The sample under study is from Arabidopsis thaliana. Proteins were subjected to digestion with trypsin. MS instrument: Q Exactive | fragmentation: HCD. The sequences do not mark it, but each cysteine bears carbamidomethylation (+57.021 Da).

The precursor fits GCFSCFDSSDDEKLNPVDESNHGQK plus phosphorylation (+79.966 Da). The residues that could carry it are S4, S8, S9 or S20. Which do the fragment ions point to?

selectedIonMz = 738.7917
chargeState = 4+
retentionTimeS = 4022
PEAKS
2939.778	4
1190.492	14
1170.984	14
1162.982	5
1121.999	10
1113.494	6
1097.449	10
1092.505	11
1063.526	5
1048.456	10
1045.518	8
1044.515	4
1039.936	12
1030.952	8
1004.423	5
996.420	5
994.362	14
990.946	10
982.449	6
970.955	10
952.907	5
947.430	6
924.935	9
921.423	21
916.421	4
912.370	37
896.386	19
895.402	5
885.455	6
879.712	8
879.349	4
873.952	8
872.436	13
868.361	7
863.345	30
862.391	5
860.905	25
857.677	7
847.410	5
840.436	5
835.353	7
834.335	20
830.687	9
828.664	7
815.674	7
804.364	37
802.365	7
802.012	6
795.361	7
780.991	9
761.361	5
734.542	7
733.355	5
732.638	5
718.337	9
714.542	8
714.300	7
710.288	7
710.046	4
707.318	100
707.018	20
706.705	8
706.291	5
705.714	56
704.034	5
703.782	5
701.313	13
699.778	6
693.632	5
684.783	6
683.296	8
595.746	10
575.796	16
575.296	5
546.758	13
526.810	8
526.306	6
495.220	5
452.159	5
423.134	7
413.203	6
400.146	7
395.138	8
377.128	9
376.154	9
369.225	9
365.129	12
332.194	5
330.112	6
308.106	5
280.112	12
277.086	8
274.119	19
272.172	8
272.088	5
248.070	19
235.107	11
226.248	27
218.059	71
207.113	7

Site: S20. Peptide: GCFSCFDSSDDEKLNPVDES(+79.97)NHGQK. There is a fit between y10(2+) at 595.746, y8 at 994.362 and y10 at 1190.492 and S20, and none between y10(2+) at 595.746, y8 at 994.362 and y10 at 1190.492 and S9. ion(s): y10(2+) at 595.746, y8 at 994.362 and y10 at 1190.492 | fits: S20 | does not fit: S8. A fit to y21(3+) at 834.335, y8 at 994.362 and y20(2+) at 1170.984 is obtained with S20 and not with S4.

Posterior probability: 99%
Labelled peaks:
y3 332.194
y8 994.362
y10 1190.492
y10(2+) 595.746
y16(2+) 952.907
y17(2+) 996.420
y18(2+) 1039.936
y18(3+) 693.632
y19(2+) 1097.449
y20(2+) 1170.984
y20(3+) 780.991
y21(3+) 834.335
y22(3+) 863.345
y23(3+) 912.370
b2 218.059
b3 365.129
b4 452.159
y8-H3PO4 896.386
y10-H3PO4 1092.505
y10-H3PO4(2+) 546.758
y17-H3PO4(2+) 947.430
y18-H3PO4(2+) 990.946
y19-H3PO4(2+) 1048.456
y20-H3PO4(2+) 1121.999
parent-H3PO4(4+) 714.300
parent-NH3(4+) 734.542
internal CFS-H2O 377.128
internal CFS 395.138
internal CFD 423.134